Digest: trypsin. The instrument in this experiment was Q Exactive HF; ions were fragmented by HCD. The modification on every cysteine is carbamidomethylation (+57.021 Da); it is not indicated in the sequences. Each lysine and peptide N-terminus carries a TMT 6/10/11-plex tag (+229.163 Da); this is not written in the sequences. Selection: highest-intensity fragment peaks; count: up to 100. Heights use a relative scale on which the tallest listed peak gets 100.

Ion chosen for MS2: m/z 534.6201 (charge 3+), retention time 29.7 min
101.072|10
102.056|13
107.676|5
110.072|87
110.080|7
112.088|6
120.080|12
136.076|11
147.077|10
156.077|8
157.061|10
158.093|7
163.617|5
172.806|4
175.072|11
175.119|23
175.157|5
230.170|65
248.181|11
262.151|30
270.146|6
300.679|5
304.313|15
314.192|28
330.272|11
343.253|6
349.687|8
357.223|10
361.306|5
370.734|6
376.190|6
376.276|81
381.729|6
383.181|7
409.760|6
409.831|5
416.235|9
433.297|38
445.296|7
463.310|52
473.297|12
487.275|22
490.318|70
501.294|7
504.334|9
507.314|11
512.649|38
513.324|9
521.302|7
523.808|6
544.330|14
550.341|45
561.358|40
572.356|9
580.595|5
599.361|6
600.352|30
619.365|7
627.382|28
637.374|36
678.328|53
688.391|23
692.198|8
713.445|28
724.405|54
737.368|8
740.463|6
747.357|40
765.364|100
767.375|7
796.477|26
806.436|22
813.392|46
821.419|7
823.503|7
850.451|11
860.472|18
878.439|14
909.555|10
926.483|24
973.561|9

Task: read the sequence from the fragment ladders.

The precursor's neutral mass is 1600.838 Da, given m/z 534.6201 and charge 3+.

y ions, from the C-terminus, starting at water plus a proton (19.018):
y1 376.276: +357.258 = K(+229.16)
y2 463.310: +87.034 = S
y3 550.341: +87.031 = S
y4 637.374: +87.033 = S
y5 724.405: +87.031 = S
Mass difference, last y ion to MH+: 877.44 = residues left unassigned

b ladder, read from the N-terminal end, beginning with a proton (1.007):
b? 416.235: +415.228 = a gap (could be W, or A + D, or E + G, after taking off the terminal +229.16, in either order)
b? 678.328: +262.093 = a gap (could be D + F, or M + M, in either order)
b? 765.364: +87.036 = S
b? 878.439: +113.075 = L/I

That gives [gap 415.228][gap 262.093]SLSSSSK; these steps do not settle the rest. Read L as L or I.

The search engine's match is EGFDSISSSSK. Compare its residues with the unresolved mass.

415.228 = [+229.1629]-EG (calculated 415.227)
262.093 = FD (calculated 262.095)
Its calculated mass is 1600.835 Da, and the precursor gives 1600.838.

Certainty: confident, 99%
What each peak is:
mz,ion
376.28,y1
463.31,y2
550.34,y3
637.37,y4
724.41,y5
416.24,b2
678.33,b4
765.36,b5
878.44,b6
445.30,y2-H2O
619.37,y4-H2O
747.36,b5-H2O
737.37,a5
850.45,a6
102.06,imm(E)
120.08,imm(F)
230.17,intact tag